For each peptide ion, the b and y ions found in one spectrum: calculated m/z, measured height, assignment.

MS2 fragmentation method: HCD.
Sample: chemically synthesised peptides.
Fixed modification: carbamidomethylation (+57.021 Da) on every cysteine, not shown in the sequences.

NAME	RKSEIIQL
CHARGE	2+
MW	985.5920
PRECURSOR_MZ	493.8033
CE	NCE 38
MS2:
(132.102,19) (y1)
(251.143,2) (b4(2+))
(260.160,12) (y2)
(285.203,2) (b2)
(307.685,16) (b5(2+))
(364.227,4) (b6(2+))
(372.235,2) (b3)
(373.245,1) (y3)
(428.256,3) (b7(2+))
(501.278,81) (b4)
(614.362,100) (b5)
(615.371,27) (y5)
(727.446,53) (b6)
(855.505,10) (b7)
//

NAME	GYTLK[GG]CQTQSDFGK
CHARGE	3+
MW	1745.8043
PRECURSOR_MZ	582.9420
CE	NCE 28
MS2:
(147.113,9) (y1)
(204.134,19) (y2)
(221.092,37) (b2)
(322.140,26) (b3)
(351.203,28) (y3)
(391.688,5) (y7(2+))
(466.230,14) (y4)
(535.732,12) (y9(2+))
(553.262,54) (y5)
(656.801,100) (y10(2+))
(677.362,11) (b5)
(681.320,40) (y6)
(713.343,49) (y11(2+))
(763.867,73) (y12(2+))
(782.368,53) (y7)
(837.392,8) (b6)
(910.427,16) (y8)
(1070.457,44) (y9)
(1312.595,7) (y10)
//

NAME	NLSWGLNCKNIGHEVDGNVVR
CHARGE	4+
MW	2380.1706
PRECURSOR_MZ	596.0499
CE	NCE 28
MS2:
(175.119,6) (y1)
(228.134,23) (b2)
(274.187,1) (y2)
(315.166,4) (b3)
(512.762,6) (y9(2+))
(541.273,6) (y10(2+))
(544.320,10) (y5)
(570.950,5) (y15(3+))
(597.815,2) (y11(2+))
(608.644,4) (y16(3+))
(627.651,31) (y17(3+))
(654.836,5) (y12(2+))
(659.347,12) (y6)
(689.678,30) (y18(3+))
(718.688,100) (y19(3+))
(756.383,5) (y20(3+))
(758.416,12) (y7)
(798.899,6) (y14(2+))
(855.921,11) (y15(2+))
(887.458,10) (y8)
(912.463,2) (y16(2+))
(940.973,21) (y17(2+))
(1024.517,2) (y9)
(1081.538,2) (y10)
//

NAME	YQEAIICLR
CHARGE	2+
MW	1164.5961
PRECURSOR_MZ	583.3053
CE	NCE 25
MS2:
(175.119,4) (y1)
(288.203,4) (y2)
(292.129,97) (b2)
(421.172,25) (b3)
(448.234,21) (y3)
(492.209,17) (b4)
(501.774,9) (y8(2+))
(561.318,48) (y4)
(605.293,7) (b5)
(674.402,28) (y5)
(718.377,2) (b6)
(745.439,38) (y6)
(874.482,100) (y7)
(1002.540,2) (y8)
//

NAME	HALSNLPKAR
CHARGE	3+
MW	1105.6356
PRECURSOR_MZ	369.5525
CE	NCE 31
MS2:
(175.119,31) (y1)
(209.103,26) (b2)
(236.156,24) (y4(2+))
(246.156,12) (y2)
(322.187,9) (b3)
(374.251,20) (y3)
(393.235,6) (y7(2+))
(409.219,9) (b4)
(449.777,5) (y8(2+))
(471.304,100) (y4)
(485.296,4) (y9(2+))
(523.262,36) (b5)
(584.388,5) (y5)
(636.346,5) (b6)
(698.431,4) (y6)
(785.463,11) (y7)
//

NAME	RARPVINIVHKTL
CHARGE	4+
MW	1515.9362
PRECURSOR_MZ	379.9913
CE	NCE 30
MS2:
(132.102,3) (y1)
(249.655,2) (y4(2+))
(290.688,3) (b5(2+))
(299.190,1) (y5(2+))
(347.230,8) (b6(2+))
(361.245,7) (y3)
(386.240,2) (b10(3+))
(404.251,100) (b7(2+))
(412.753,1) (y7(2+))
(428.939,17) (b11(3+))
(460.793,28) (b8(2+))
(462.621,8) (b12(3+))
(469.295,3) (y8(2+))
(481.299,1) (b4)
(498.303,17) (y4)
(510.327,11) (b9(2+))
(578.857,10) (b10(2+))
(597.372,2) (y5)
(807.495,3) (b7)
(1019.647,1) (b9)
//